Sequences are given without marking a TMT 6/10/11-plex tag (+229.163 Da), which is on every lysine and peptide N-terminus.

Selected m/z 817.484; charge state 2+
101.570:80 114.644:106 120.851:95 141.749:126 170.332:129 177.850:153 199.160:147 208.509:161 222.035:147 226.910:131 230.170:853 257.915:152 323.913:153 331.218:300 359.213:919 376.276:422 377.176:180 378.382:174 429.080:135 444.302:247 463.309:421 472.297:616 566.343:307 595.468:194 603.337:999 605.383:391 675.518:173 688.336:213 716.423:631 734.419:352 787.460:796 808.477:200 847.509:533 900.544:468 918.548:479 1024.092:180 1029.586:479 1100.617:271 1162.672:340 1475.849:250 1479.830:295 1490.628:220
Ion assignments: 376.28 y1 +K | 463.31 y2 +S | 605.38 y4 +AA | 734.42 y5 +E | 847.51 y6 +L | 918.55 y7 +A | 1162.67 y9 +ML | 359.21 b1 +E | 472.30 b2 +I | 603.34 b3 +M | 716.42 b4 +L | 787.46 b5 +A | 900.54 b6 +L | 1029.59 b7 +E | 1100.62 b8 +A | 331.22 a1 | 444.30 a2 | 808.48 prec-18^2+ | 230.17 whole tag
Call: EIMLALEAASK
How sure: very high
Elemental formula: C67[13C]8H130N14[15N]2O21S | Intensity explained: 71% | From protein: Enoyl-CoA delta isomerase 2 (ECI2, A0A8C0RGX9) | Location: 167-177 | Measured neutral mass: 1632.953 Da | Order not fixed by the main ion series: none

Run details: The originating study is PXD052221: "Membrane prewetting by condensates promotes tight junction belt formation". The material is from Canis lupus familiaris. Experimental condition: strain: MDCK-II. Enzymatic digestion was performed using trypsin. The measurements were made on Orbitrap Fusion Lumos.